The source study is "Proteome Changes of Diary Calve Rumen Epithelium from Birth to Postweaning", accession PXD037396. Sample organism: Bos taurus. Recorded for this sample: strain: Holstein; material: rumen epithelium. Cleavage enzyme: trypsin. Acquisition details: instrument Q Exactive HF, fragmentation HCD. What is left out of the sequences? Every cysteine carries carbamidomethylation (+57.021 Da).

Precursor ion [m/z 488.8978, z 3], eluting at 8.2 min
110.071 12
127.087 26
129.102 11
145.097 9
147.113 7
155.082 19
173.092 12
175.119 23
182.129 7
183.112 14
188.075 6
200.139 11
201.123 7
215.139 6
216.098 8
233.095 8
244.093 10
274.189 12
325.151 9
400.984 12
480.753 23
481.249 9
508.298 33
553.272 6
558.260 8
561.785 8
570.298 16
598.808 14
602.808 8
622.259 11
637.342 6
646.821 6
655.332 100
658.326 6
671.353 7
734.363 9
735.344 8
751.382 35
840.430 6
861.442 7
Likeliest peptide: MEVDEAEKKEEK
Match probability: 0.90
Next best: none found
PTMs: none
Molecular formula: C60H101N15O25S
Precursor mass error: -6.7 ppm
Intensity explained: 9%
Backbone bonds with an ion: 3 of 11
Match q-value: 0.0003
Protein's organism: Bos taurus
Observed mass: 1463.672 Da
Matched peaks:
mz,ion
147.113,y1 +K
553.272,y9++
602.808,y10++ +V
129.102,y1-H2O
658.326,y11-H2O++
233.095,a2